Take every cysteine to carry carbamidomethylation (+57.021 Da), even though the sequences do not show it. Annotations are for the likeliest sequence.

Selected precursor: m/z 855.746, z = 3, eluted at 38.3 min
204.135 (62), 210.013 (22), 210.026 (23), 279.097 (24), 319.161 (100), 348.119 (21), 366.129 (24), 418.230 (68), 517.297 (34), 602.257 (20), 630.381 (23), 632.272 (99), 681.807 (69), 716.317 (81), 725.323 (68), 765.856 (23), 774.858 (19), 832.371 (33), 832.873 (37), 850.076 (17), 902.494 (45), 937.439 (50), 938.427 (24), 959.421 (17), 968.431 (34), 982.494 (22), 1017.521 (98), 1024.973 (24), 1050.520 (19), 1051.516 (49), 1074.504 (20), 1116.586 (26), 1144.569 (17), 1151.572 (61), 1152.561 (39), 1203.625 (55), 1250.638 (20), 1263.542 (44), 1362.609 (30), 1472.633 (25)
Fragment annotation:
- 319.161: y3
- 632.272: b11^2
- 1017.521: y10
- 716.317: b13-18^2
- 681.807: b12^2
- 418.230: y4
- 725.323: b13^2
- 204.135: y2
- 1203.625: y12
- 902.494: y9
- 1263.542: b11
- 832.873: b15^2 M+1
- 517.297: y5
- 968.431: b18^2
- 832.371: b15^2
- 1362.609: b12
- 1116.586: y11
- 279.097: b2
- 366.129: b3
- 1024.973: b19^2
- 765.856: b14-18^2
- 630.381: y6
- 982.494: y19^2
- 348.119: b3-18
- 602.257: b5
- 1074.504: b20^2
- 774.858: b14^2
- 959.421: b18-18^2
- 850.076: p-17^3
Possible peptides:
1) YDSVHGRFDGEVSVDGNTLVVN[Deamidated]GK, secure, 99%
Modifications: deamidation on N22; Chemical formula: C110H169N31O40; Calculated mass: 2564.2143 Da; Share of listed intensity explained: 78%; Backbone bonds with an ion: 13 of 23; Protein match: Glyceraldehyde-3-phosphate dehydrogenase (gapA, Q0K700); Species: Cupriavidus necator; Neutral mass: 2564.216 Da; Stretches of unproven order: Y1-D2, V4-H5, G6-E11, G16-T18, G23-K24

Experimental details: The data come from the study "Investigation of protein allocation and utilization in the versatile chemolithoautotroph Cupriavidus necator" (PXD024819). Species sampled: Cupriavidus necator H16. Sample conditions: strain: H16 (DSM 428); genome: GCA_000009285.2; material: whole cells; setting: chemostat steady state; medium: minimal medium, ammonium limitation (fructose carbon source); dilution rate: 0.20 per hour. The sample was digested using trypsin. Measured on Q Exactive HF (HCD).